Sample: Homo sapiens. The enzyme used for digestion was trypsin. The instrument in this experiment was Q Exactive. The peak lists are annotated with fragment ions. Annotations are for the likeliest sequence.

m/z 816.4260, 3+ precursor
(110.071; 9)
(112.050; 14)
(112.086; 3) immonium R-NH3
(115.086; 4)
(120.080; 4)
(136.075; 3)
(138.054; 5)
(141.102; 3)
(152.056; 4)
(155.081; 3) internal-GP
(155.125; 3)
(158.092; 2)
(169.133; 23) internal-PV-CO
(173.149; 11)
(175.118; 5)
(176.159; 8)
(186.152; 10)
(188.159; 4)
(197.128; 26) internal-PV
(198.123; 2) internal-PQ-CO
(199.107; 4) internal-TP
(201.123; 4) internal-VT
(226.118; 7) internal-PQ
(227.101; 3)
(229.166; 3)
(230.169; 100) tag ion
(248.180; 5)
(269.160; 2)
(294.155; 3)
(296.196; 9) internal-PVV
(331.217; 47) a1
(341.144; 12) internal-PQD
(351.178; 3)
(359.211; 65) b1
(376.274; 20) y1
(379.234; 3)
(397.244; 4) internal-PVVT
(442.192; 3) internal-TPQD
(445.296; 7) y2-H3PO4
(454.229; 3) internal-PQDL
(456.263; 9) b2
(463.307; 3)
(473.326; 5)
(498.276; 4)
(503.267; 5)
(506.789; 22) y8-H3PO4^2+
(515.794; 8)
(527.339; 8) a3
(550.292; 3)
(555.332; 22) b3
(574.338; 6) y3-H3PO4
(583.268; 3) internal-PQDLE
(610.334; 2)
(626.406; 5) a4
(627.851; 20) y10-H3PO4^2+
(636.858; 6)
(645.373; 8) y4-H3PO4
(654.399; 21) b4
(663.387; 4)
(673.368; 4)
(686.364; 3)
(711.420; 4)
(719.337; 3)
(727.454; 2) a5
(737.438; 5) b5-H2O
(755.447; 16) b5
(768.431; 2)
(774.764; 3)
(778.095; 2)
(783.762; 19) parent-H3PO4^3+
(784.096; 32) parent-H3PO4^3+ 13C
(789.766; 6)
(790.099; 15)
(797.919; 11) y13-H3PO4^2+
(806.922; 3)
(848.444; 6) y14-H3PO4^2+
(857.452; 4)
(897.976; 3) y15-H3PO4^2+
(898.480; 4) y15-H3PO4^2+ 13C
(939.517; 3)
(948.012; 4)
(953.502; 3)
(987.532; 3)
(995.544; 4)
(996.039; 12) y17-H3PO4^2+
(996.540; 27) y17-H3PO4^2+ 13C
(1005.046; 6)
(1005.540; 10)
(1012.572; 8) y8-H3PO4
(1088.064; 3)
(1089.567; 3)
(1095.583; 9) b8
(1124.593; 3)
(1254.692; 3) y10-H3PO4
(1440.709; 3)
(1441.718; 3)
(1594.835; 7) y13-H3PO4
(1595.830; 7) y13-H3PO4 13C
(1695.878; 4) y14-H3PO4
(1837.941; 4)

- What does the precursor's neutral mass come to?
  First m/z − 1.00728, then × 3: 2446.256 Da.

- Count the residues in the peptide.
  Number of residues: 18.

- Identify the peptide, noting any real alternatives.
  {"(+229.16)-EPVVTPQDLEGPGRAES(+79.97)K(+229.16)": "99%"}

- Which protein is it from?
  Microtubule-associated protein 1S (MAP1S, Q66K74), residues 456 to 473.

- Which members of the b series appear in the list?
  b1, b2, b3, b4, b5 and b8.